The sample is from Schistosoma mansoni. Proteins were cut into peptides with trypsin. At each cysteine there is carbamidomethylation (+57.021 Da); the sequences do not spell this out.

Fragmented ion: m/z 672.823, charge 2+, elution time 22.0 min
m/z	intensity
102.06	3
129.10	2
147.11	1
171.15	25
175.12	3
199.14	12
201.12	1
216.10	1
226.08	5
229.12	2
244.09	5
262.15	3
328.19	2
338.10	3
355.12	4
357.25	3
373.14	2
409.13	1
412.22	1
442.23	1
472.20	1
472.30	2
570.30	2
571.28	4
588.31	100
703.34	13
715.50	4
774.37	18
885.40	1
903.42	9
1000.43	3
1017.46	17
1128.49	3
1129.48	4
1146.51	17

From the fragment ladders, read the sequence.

The uncharged mass of the precursor at m/z 672.823 (2+) is 1343.631 Da.

y series, read from the C-terminus, starting from water plus a proton (19.018):
y1 175.12: +156.10 = R
y2 262.15: +87.03 = S
y 588.31: +326.16 = an unread stretch
y 703.34: +115.03 = D
y 774.37: +71.03 = A
y 903.42: +129.05 = E
y 1017.46: +114.04 = N
y 1146.51: +129.05 = E
Interval from the last y ion to the full peptide (MH+): 198.13 = a gap consistent with V + V

Start at 1.007 (a proton) and follow the b series from the N-terminus:
b2 199.14: +198.13 = a gap consistent with V + V
b3 328.19: +129.05 = E
b4 442.23: +114.04 = N

Result: [198.13]ENEAD[326.16]SR, incomplete where a mass is shown.

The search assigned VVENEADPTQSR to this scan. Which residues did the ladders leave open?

The gap of 198.13 is VV, calculated 198.137.
The gap of 326.16 is PTQ, calculated 326.159.
Calculated mass 1343.632 Da; observed 1343.631 Da.

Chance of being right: 99%
Ions assigned: immonium E at 102.06 | a(2) at 171.15 | y(1) at 175.12 | b(2) at 199.14 | int. VE-CO at 201.12 | int. QS at 216.10 | int. EN-H2O at 226.08 | int. VE at 229.12 | int. EN at 244.09 | y(2) at 262.15 | b(3) at 328.19 | int. ENE-H2O at 355.12 | int. ENE at 373.14 | b(4) at 442.23 | int. VENE at 472.20 | y(5)-H2O at 570.30 | y(5) at 588.31 | y(6) at 703.34 | y(7) at 774.37 | y(8)-H2O at 885.40 | y(8) at 903.42 | y(9)-NH3 at 1000.43 | y(9) at 1017.46 | y(10)-H2O at 1128.49 | y(10)-NH3 at 1129.48 | y(10) at 1146.51